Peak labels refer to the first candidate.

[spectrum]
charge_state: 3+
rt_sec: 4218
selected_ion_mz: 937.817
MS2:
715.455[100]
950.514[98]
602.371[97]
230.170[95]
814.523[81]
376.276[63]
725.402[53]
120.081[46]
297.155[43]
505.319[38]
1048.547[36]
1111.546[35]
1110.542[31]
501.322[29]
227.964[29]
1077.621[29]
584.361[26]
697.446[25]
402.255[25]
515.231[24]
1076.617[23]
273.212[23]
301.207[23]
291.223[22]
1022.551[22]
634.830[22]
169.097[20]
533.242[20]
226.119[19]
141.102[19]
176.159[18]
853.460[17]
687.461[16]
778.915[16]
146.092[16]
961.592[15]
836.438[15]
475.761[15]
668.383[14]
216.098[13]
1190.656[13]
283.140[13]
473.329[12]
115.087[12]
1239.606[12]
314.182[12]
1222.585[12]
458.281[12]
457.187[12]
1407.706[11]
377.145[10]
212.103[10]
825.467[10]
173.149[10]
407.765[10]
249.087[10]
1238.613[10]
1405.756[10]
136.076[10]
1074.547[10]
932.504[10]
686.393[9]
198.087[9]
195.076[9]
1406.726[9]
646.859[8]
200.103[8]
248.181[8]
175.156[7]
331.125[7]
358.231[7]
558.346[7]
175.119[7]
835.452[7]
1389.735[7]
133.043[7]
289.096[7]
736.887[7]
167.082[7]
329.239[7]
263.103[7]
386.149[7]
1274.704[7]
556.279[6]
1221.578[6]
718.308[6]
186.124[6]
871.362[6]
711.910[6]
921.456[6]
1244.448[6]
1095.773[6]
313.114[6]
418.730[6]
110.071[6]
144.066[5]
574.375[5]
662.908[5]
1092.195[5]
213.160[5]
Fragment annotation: 120.081 F immonium, 133.043 C(cam) immonium, 136.076 Y immonium, 141.102 PA-CO internal, 169.097 PA internal, 198.087 NT-H2O internal, 200.103 AQ internal, 212.103 NP internal, 213.160 IV internal, 216.098 NT internal, 226.119 PQ internal, 230.170 tag ion, 263.103 FD internal, 273.212 a1, 283.140 NPA internal, 289.096 QC(+57.02) internal, 297.155 PAQ internal, 301.207 b1, 313.114 DNT-H2O internal, 331.125 DNT internal, 376.276 y1, 377.145 FDN internal, 386.149 QC(+57.02)P internal, 402.255 b2, 457.187 PAQC(+57.02) internal, 473.329 a3, 475.761 y6^2+, 501.322 b3, 505.319 y2, 574.375 a4, 584.361 b4-H2O, 602.371 b4, 668.383 y3, 687.461 a5, 697.446 b5-H2O, 715.455 b5, 725.402 y4, 814.523 b6, 835.452 y5-H2O, 836.438 y5-NH3, 853.460 y5, 932.504 y6-H2O, 950.514 y6, 961.592 b7, 1076.617 b8, 1077.621 b8 isotope, 1110.542 y7, 1111.546 y7 isotope, 1190.656 b9, 1221.578 y8-NH3, 1238.613 y8, 1239.606 y8 isotope, 1405.756 b11
Rank 1: (+229.16)-ATVTIVFDNTNPAQC(+57.02)PQGYEK(+229.16) (prob. 99%)
Modified residues: a TMT 6/10/11-plex tag on the N-terminus, carbamidomethylation on C15 and a TMT 6/10/11-plex tag on K21; Molecular formula: C118[13C]8H197N29[15N]2O39S; Monoisotopic mass: 2810.4315 Da; Precursor neutral mass: 2810.429 Da

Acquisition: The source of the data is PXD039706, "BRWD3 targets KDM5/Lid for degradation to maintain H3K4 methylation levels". The sample analysed here came from Drosophila melanogaster. Experimental condition: material: embryos; time: 18-24 h after egg laying; extract: anti-HA immunoprecipitation; mixed conditions: BRWD3-HA IP and Oregon-R control IP, 3 replicates each. Digestion was done with trypsin. MS2 spectra: HCD, acquired on Orbitrap Fusion.